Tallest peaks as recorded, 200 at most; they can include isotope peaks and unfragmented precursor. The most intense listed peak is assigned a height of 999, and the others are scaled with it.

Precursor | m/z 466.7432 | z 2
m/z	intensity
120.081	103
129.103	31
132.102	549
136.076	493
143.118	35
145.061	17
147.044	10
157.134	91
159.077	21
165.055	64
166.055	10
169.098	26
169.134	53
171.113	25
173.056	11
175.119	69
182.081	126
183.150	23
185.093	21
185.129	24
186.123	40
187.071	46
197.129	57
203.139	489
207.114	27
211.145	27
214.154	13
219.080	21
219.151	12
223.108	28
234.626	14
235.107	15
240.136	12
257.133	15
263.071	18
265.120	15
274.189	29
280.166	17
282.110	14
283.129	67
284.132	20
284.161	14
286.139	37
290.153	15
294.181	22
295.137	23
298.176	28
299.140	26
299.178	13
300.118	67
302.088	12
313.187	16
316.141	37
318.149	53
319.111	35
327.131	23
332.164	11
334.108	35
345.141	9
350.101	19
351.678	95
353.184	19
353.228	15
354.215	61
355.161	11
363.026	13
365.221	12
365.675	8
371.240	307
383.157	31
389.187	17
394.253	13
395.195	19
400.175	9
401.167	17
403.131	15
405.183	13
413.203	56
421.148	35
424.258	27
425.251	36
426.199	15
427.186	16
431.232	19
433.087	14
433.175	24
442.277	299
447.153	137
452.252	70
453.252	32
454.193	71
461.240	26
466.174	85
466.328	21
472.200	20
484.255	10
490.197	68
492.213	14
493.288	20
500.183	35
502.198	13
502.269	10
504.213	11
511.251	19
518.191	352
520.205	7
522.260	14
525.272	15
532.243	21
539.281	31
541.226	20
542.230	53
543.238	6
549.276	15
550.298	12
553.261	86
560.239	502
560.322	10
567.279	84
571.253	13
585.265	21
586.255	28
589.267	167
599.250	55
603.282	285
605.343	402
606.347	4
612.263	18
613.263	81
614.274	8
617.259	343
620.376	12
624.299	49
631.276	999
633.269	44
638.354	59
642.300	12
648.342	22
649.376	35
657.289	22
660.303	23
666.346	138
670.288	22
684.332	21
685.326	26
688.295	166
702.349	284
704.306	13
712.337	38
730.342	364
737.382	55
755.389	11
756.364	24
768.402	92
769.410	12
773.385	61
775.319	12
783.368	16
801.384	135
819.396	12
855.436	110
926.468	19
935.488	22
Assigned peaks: 132.102 [y1] | 183.150 [a2] | 185.129 [y2-H2O] | 203.139 [y2] | 211.145 [b2] | 280.166 [b3-H2O] | 282.110 [int PSD-H2O] | 298.176 [b3] | 299.178 [b3 isotope] | 300.118 [int PSD] | 318.149 [int M[+15.9949]AV] | 334.108 [int DM[+15.9949]A] | 350.101 [int SDM[+15.9949]] | 389.187 [int M[+15.9949]AVA] | 395.195 [b4-H2O] | 413.203 [b4] | 433.175 [int DM[+15.9949]AV] | 447.153 [int PSDM[+15.9949]] | 518.191 [int PSDM[+15.9949]A] | 532.243 [a5] | 542.230 [b5-H2O] | 543.238 [b5-H2O isotope] | 560.239 [b5] | 567.279 [b6-CH4SO] | 603.282 [a6] | 613.263 [b6-H2O] | 617.259 [int PSDM[+15.9949]AV] | 631.276 [b6] | 666.346 [b7-CH4SO] | 702.349 [a7] | 712.337 [b7-H2O] | 730.342 [b7] | 737.382 [b8-CH4SO] | 755.389 [y8-CH4SO] | 773.385 [a8] | 783.368 [b8-H2O] | 801.384 [b8] | 819.396 [y8]
Top hit: LPSDM[+15.9949]AVAL
P(correct): 0.99
Modifications: oxidation on M5; Mass error: +3.6 ppm; Bonds covered: 8 of 8; Protein: Plectin (PLEC, Q15149); Residues: 3186-3194; Taxon: Homo sapiens; Observed mass: 931.472 Da; Order not shown by the fragments: none

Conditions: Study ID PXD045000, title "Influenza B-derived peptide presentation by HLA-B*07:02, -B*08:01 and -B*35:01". Material from Homo sapiens was analysed. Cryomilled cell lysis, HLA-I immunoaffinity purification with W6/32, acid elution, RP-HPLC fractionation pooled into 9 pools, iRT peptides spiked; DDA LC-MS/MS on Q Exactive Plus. Recorded for this sample: strain: C1R.B*35:01; material: B-lymphoblastoid cells; genotype: transfected with HLA-B*35:01; treatment: uninfected; extract: HLA class I peptides immunopurified with W6/32 antibody; fraction: pool 3. No protease was used to prepare these peptides.